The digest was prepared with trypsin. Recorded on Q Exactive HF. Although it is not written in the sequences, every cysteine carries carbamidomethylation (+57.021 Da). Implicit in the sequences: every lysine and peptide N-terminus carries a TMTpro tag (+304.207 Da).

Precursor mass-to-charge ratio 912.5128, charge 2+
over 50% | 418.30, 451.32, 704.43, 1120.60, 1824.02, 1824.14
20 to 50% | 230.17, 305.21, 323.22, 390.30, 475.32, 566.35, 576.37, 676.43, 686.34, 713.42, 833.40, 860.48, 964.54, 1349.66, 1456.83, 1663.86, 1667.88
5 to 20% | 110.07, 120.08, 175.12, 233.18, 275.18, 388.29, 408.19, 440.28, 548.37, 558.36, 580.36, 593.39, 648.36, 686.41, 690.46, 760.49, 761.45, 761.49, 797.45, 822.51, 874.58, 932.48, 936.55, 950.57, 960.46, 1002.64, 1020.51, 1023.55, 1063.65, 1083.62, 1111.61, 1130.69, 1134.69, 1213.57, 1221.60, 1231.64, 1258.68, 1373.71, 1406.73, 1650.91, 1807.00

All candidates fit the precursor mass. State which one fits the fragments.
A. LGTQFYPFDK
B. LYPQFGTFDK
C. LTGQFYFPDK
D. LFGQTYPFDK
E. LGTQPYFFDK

Final answer: E, LGTQPYFFDK.

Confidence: confident, 99%
Peaks accounted for: y1+ at 451.32 | y2+ at 566.35 | y3+ at 713.42 | y4+ at 860.48 | y5+ at 1023.55 | y6+ at 1120.60 | y9+ at 1406.73 | b1+ at 418.30 | b2+ at 475.32 | b3+ at 576.37 | b4+ at 704.43 | b6+ at 964.54 | b7+ at 1111.61 | b8+ at 1258.68 | b9+ at 1373.71 | y7-NH3+ at 1231.64 | b3-H2O+ at 558.36 | b4-H2O+ at 686.41 | a1+ at 390.30 | a3+ at 548.37 | a4+ at 676.43 | a6+ at 936.55 | a7+ at 1083.62 | parent+ at 1824.02 | int(PYF) at 408.19 | immonium F at 120.08 | tag ion at 305.21